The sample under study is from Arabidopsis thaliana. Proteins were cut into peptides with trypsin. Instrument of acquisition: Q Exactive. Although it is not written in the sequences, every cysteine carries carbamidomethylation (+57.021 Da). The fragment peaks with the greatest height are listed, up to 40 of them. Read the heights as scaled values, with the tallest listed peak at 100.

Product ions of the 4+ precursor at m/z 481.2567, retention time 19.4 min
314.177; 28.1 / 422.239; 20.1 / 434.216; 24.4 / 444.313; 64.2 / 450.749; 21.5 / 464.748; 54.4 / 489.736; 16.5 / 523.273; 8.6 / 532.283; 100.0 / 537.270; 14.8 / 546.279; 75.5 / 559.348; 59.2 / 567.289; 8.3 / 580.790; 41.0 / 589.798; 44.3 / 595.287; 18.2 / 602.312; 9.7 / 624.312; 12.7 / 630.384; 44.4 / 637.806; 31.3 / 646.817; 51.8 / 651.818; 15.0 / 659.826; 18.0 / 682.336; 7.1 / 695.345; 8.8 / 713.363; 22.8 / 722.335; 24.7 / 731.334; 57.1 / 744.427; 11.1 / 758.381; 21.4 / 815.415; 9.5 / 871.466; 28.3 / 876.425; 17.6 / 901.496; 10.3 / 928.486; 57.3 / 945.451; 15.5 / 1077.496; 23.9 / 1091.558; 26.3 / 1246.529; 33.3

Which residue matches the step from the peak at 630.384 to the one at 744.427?
Taking the difference yields 114.043, in agreement with asparagine (N), residue mass 114.043.

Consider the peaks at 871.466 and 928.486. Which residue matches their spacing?
Gap 57.020: glycine (G), residue mass 57.021.

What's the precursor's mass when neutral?
Mass (neutral) 1920.998 Da, computed as (m/z − 1.00728) × 4.

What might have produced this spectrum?
1) SKQEREIGYSNADVVVK 0.99

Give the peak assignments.
464.748 -> b8^2, 537.270 -> b9-H2O^2, 546.279 -> b9^2, 559.348 -> y5, 580.790 -> b10-H2O^2, 589.798 -> b10^2, 630.384 -> y6, 637.806 -> b11-H2O^2, 646.817 -> b11^2, 682.336 -> b12^2, 731.334 -> b13-NH3^2, 744.427 -> y7, 758.381 -> b6, 871.466 -> b7, 928.486 -> b8, 1091.558 -> b9